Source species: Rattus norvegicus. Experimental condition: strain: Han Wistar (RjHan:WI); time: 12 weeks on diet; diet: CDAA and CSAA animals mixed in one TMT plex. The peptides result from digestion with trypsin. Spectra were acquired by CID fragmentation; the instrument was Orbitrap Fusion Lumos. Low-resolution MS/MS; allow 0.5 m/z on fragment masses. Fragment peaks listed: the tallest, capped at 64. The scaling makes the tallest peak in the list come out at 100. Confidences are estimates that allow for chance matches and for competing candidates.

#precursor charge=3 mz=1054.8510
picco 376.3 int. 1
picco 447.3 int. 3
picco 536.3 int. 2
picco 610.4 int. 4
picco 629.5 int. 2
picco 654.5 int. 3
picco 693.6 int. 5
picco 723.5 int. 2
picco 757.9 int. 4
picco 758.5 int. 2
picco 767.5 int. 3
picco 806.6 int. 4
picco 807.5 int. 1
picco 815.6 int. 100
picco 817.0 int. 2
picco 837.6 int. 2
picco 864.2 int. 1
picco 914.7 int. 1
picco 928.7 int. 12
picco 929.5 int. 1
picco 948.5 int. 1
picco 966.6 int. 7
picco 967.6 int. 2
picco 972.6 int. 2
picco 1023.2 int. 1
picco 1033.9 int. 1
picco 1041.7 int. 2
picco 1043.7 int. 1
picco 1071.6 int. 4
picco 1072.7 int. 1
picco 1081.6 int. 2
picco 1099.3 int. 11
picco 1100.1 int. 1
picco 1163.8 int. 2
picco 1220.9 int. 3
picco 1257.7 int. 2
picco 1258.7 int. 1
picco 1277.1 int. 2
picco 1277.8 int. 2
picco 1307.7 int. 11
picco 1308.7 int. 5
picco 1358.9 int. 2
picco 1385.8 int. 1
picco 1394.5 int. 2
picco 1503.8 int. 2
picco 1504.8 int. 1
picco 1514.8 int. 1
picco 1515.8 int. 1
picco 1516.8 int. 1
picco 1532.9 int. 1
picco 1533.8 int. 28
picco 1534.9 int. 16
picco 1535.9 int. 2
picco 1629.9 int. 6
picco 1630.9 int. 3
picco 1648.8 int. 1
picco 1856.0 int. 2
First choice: (+229.16)-QREPTMVWQEDPEPEDENLYAK(+229.16) - 98%
Monoisotopic mass: 3161.5381 Da
Precursor mass error: -2.2 ppm
Matched intensity: 85%
Bonds covered: 11 of 21
Organism: Rattus norvegicus
Neutral mass: 3161.531 Da
Stretches of unproven order: Q1-V7, P12-E13, P14-E15, N18-L19, A21-K22
Explained peaks:
y2	447.3
y3	610.4
y5	837.6
y6	966.6
y7	1081.6
y9	1307.7
y9^2	654.5
y11	1533.8
y11^2	767.5
y12	1648.8
b7	1071.6
b8	1257.7
b9	1385.8
b9^2	693.6
b10	1514.8
b10^2	757.9
b11	1629.9
b11^2	815.6
b13^2	928.7
b16^2	1099.3
b17^2	1163.8
b20^2	1358.9
b11-H2O^2	806.6
y6+i	967.6
b7+i	1072.7
b8+i	1258.7
y9+i	1308.7
y11+i	1534.9
b11+i	1630.9